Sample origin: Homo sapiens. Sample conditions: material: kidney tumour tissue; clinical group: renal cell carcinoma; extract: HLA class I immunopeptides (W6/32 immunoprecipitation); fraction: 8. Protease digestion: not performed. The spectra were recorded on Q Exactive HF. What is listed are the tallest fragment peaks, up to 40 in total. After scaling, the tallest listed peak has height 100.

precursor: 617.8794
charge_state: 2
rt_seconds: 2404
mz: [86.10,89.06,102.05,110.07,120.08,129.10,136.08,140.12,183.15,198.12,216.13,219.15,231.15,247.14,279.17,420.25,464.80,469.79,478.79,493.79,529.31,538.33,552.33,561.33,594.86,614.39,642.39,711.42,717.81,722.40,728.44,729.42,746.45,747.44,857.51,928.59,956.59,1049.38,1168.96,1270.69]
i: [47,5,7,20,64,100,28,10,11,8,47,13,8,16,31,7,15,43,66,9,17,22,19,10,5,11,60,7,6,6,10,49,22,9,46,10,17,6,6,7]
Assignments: b9²⁺ at 478.79; Imm-F at 120.08; b6 at 642.39; b7 at 729.42; internal SK at 216.13; Imm-L/I at 86.10; b8 at 857.51; b9-H2O²⁺ at 469.79; y2 at 279.17; b10²⁺ at 552.33; b5 at 529.31; b9 at 956.59; internal VF at 247.14; internal VF-CO at 219.15; a6 at 614.39; a9 at 928.59; internal SK-H2O at 198.12; b8-H2O²⁺ at 420.25; b7-H2O at 711.42
Interpretation: RASTLLSKVFL (prob. 99%)
PTMs: none
Formula: C57H99N15O15
Mass error: -0.2 ppm
Share of listed intensity explained: 64%
Bond coverage: 6 of 10
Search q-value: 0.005
Species: Homo sapiens
Residues the ladder does not order: R1-L5